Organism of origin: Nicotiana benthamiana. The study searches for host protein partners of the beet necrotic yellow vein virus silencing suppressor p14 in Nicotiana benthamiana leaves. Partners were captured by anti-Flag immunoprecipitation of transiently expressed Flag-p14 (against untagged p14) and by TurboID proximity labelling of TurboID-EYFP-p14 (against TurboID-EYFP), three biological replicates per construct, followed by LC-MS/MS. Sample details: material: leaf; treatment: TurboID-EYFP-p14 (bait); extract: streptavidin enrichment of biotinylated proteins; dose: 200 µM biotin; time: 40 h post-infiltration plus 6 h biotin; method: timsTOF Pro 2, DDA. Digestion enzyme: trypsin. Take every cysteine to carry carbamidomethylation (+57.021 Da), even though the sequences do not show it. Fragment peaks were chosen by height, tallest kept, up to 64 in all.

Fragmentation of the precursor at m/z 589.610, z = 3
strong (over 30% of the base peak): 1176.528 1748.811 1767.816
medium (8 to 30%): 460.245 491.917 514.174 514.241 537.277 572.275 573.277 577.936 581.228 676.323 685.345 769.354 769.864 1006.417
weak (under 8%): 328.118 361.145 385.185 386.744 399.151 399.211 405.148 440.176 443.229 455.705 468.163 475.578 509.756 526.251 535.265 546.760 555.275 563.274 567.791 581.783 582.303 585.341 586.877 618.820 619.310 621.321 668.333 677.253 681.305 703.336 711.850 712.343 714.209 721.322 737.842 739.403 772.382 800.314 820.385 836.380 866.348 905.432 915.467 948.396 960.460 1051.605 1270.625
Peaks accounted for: y4 = 460.245, y8 = 960.460, y9++ = 537.277, y10++ = 618.820, y11++ = 676.323, y12++ = 711.850, y13++ = 769.354, y4-NH3 = 443.229, y12-NH3++ = 703.336, b3-NH3 = 328.118, b4-NH3 = 399.151, b5-NH3 = 514.174, b6-NH3 = 677.253
Leading candidate: QTDADYLNEEKGQQK 99%
Modifications: none; Intensity explained: 17%; Backbone bonds with an ion: 7 of 14; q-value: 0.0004; Observed mass: 1765.808 Da; Order not fixed by the main ion series: Q1-T2, N8-K11, G12-K15